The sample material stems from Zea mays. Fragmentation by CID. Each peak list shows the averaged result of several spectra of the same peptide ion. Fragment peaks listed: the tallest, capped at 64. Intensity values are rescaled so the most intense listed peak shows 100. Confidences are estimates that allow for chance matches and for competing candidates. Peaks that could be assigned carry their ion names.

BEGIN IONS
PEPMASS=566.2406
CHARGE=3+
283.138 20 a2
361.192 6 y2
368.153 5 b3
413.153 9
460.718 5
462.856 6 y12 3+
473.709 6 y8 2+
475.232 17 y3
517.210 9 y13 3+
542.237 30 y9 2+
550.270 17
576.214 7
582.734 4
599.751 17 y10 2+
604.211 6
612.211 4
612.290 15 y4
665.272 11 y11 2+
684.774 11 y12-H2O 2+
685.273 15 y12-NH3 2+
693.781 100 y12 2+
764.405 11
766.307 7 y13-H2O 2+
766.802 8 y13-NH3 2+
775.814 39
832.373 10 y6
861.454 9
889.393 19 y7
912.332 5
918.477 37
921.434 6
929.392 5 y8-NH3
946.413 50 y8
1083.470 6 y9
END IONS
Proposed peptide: FYGMDHGGGYHNWR, probability 99%
Calculated monoisotopic mass: 1695.7001 Da
Share of listed intensity explained: 70%
Cleavages seen: 11 of 13
Residues the ladder does not order: G9-Y10, W13-R14